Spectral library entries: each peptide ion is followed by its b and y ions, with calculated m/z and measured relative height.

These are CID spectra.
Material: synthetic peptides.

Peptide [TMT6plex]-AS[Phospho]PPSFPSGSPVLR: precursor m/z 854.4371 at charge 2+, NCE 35
301.207:0.04 = b1
468.206:0.14 = b2
484.324:0.02 = y4
571.356:0.01 = y5
572.311:0.02 = y11++
620.838:0.03 = y12++
628.378:0.01 = y6
662.311:0.01 = b4
704.337:0.01 = y13++
715.410:0.02 = y7
812.462:0.12 = y8
896.412:0.01 = b6
959.531:0.03 = y9
993.464:0.01 = b7
1046.563:0.03 = y10
1143.616:0.02 = y11
1224.550:0.01 = b10
1240.668:1.00 = y12
1533.755:0.01 = b13

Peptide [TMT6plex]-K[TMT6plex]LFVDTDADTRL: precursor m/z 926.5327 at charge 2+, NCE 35
345.674:0.02 = y6++
389.251:0.90 = y3
504.278:0.02 = y4
575.315:0.38 = y5
576.780:0.10 = y10++
581.865:0.02 = b6++
587.428:0.15 = b1
639.379:0.07 = b7++
674.897:0.02 = b8++
690.342:0.01 = y6
700.512:0.10 = b2
732.411:0.08 = b9++
782.935:0.03 = b10++
791.389:0.66 = y7
847.581:0.18 = b3
860.985:0.29 = b11++
906.416:0.06 = y8
946.649:0.09 = b4
1005.485:0.04 = y9
1061.676:0.87 = b5
1152.553:0.06 = y10
1162.724:0.03 = b6
1265.637:0.10 = y11
1277.751:0.61 = b7
1348.788:0.03 = b8
1463.815:1.00 = b9
1564.862:0.01 = b10

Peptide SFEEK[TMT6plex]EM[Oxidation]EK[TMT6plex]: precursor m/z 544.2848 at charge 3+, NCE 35
235.108:0.22 = b2
326.681:0.21 = y3++
364.150:0.16 = b3
376.276:0.84 = y1
391.202:0.12 = y4++
425.729:0.12 = b5++
490.250:0.31 = b6++
493.193:0.19 = b4
505.318:1.00 = y2
563.768:0.41 = b7++
569.831:0.81 = y5++
628.289:0.36 = b8++
634.352:1.00 = y6++
652.354:0.47 = y3
698.873:0.84 = y7++
781.396:0.28 = y4
850.451:0.16 = b5
979.493:0.10 = b6

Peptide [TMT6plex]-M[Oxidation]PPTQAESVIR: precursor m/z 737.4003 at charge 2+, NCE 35
377.206:0.35 = b1
474.303:0.23 = y4
500.775:0.04 = y9++
603.346:0.01 = y5
672.359:0.01 = b4
674.383:0.03 = y6
800.417:0.03 = b5
802.442:0.02 = y7
871.455:0.01 = b6
903.489:0.01 = y8
1000.542:0.15 = y9
1087.529:0.01 = b8
1097.595:1.00 = y10
1186.598:0.03 = b9
1299.682:0.06 = b10

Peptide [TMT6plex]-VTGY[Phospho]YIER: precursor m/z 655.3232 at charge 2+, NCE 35
304.162:0.29 = y2
329.239:0.42 = b1
412.173:0.08 = y5++
417.246:0.04 = y3
430.286:0.17 = b2
487.308:0.07 = b3
491.208:0.02 = y7++
580.309:0.08 = y4
730.337:0.20 = b4
823.339:0.05 = y5
880.360:0.32 = y6
893.401:0.52 = b5
981.408:1.00 = y7
1006.485:0.68 = b6
1135.527:0.85 = b7